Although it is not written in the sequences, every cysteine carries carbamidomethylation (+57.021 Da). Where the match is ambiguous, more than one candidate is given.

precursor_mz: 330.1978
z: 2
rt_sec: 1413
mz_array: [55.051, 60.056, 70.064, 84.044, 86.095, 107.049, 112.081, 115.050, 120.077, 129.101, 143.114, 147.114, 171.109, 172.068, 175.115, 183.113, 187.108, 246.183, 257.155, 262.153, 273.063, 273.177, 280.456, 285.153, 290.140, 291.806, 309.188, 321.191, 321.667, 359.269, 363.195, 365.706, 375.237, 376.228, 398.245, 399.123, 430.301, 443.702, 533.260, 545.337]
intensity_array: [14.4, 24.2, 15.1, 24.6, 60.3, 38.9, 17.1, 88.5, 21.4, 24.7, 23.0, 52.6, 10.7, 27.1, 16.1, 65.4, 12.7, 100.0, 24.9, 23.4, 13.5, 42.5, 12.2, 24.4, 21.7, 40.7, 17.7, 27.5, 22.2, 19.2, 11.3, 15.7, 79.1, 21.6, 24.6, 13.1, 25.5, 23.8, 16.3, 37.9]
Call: GGGLLSR (moderate)
Fragment matches: 262.153 (y2+) | 375.237 (y3+) | 545.337 (y5+) | 273.177 (y5++) | 115.050 (b2+) | 285.153 (b4+) | 398.245 (b5+) | 321.191 (prec-H2O++) | 86.095 (Imm-L/I)

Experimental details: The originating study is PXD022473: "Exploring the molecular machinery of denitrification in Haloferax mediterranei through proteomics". This one is from Haloferax mediterranei ATCC 33500. The protein sample was treated with trypsin for digestion. Precursors were fragmented using CID.